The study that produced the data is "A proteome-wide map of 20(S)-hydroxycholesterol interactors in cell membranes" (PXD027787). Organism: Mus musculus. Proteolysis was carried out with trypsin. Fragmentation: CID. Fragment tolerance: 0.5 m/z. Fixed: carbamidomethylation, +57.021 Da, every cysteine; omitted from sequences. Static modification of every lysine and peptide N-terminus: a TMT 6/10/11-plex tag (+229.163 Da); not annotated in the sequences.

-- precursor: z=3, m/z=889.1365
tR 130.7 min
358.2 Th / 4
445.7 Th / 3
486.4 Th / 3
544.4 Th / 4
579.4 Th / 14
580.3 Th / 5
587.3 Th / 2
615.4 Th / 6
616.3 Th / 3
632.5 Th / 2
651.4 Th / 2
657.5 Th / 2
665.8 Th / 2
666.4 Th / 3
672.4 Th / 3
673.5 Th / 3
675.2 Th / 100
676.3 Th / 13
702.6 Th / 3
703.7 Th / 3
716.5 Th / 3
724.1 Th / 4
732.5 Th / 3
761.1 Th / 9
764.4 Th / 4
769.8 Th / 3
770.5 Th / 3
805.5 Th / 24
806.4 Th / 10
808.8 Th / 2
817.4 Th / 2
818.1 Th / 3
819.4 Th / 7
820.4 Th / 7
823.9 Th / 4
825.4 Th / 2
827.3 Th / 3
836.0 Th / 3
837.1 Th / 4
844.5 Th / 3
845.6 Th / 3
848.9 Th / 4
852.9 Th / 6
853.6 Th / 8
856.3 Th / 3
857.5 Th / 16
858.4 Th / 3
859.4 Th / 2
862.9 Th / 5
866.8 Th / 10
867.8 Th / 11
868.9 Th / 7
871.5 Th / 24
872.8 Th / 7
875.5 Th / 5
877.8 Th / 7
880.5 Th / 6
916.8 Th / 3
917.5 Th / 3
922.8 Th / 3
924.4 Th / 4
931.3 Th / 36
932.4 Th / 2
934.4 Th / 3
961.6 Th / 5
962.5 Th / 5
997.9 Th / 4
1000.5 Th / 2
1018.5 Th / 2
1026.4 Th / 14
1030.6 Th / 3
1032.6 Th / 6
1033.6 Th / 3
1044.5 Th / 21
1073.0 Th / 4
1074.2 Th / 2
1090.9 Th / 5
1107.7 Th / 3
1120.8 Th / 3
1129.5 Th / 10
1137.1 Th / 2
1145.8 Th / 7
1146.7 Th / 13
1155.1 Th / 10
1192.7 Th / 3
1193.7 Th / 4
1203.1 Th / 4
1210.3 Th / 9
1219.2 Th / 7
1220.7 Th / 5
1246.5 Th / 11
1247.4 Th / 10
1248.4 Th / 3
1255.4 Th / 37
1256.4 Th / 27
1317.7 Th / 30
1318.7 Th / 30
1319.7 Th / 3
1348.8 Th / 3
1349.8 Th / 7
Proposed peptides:
#1 QQEGFAAALGDGKEPEGIFSR (confidence 99%)
Modifications: only the fixed ones | Error: -1.4 ppm | Matched intensity: 49% | Source protein: Large ribosomal subunit protein bL20m (Mrpl20, Q9CQL4) | Protein's organism: Mus musculus | Order not shown by the fragments: G10-D11, G12-K13, P15-E16, G17-I18, F19-S20
Assigned peaks: 579.4 y5 | 805.5 y7 | 934.4 y8 | 1348.8 y10 | 675.2 y10^2+ | 761.1 y12^2+ | 1026.4 y18^2+ | 358.2 b1 | 486.4 b2 | 615.4 b3 | 672.4 b4 | 819.4 b5 | 961.6 b7 | 1032.6 b8 | 1317.7 b11 | 866.8 b13^2+ | 931.3 b14^2+ | 1044.5 b16^2+ | 1129.5 b18^2+ | 1246.5 b20^2+ | 857.5 b13-H2O^2+ | 580.3 y5 iso1 | 616.3 b3 iso1 | 806.4 y7 iso1 | 1033.6 b8 iso1 | 1318.7 b11 iso1